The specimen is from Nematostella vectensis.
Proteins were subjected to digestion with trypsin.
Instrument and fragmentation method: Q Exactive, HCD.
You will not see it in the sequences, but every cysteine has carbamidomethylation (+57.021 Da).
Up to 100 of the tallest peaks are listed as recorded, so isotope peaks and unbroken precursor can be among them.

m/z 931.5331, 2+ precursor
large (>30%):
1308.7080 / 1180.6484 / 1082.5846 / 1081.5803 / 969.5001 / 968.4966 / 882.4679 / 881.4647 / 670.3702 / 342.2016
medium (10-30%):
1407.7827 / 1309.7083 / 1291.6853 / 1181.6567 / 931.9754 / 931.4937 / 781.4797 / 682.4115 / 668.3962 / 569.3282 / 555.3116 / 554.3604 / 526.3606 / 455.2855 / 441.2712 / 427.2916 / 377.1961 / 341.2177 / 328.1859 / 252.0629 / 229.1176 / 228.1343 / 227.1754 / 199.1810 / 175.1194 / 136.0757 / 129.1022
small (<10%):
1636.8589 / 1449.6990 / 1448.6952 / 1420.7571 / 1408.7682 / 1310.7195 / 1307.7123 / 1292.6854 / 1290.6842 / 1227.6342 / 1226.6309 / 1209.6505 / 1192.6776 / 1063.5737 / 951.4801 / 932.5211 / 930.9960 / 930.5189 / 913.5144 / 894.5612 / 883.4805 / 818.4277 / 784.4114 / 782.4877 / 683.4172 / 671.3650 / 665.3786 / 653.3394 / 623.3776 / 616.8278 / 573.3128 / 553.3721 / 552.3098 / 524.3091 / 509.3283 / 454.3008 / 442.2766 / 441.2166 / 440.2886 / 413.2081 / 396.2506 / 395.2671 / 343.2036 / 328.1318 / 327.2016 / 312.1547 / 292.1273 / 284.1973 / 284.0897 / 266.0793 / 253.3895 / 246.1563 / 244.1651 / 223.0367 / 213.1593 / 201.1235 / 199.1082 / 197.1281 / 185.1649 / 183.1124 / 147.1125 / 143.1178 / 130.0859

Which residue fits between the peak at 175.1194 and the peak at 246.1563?
A residue mass of 71.0371, that of alanine (A), matches the observed gap of 71.0369.

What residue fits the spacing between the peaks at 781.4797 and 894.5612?
The residue matching the gap of 113.0815 is leucine or isoleucine (L/I), residue mass 113.0841.

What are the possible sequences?
LLDLVQVLSPNPPVMAR - 99%

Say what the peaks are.
968.4966 y9, 881.4647 y8, 1081.5803 y10, 342.2016 b3, 1308.7080 y12, 670.3702 y6, 1082.5846 y10+i, 1180.6484 y11, 969.5001 y9+i, 882.4679 y8+i, 1309.7083 y12+i, 441.2712 int. LDLV, 1181.6567 y11+i, 455.2855 b4, 328.1859 int. DLV, 341.2177 int. LVQ, 781.4797 b7, 1407.7827 y13, 1291.6853 y12-NH3, 228.1343 int. VQ, 427.2916 a4, 229.1176 int. LD, 175.1194 y1, 227.1754 b2, 377.1961 y3, 199.1810 a2, 682.4115 b6, 213.1593 int. LV, 201.1235 int. LS, 1292.6854 y12-NH3+i, 440.2886 int. LVQV, 1063.5737 y10-H2O, 327.2016 int. VQV, 185.1649 int. LV-CO, 653.3394 y6-NH3, 343.2036 b3+i, 683.4172 b6+i, 197.1281 int. PV, 782.4877 b7+i, 1310.7195 y12+2i, 246.1563 y2, 894.5612 b8, 183.1124 int. LS-H2O, 573.3128 y5, 442.2766 int. LDLV+i, 784.4114 y7

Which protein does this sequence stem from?
Beta-galactosidase (NEMVEDRAFT_v1g161675, A7RQV8), residues 381 to 397.

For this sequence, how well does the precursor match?
Calculation gives m/z 931.5320, hence an error of +1.1 ppm.

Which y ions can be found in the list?
y1, y2, y3, y5, y6, y7, y8, y9, y10, y11, y12 and y13.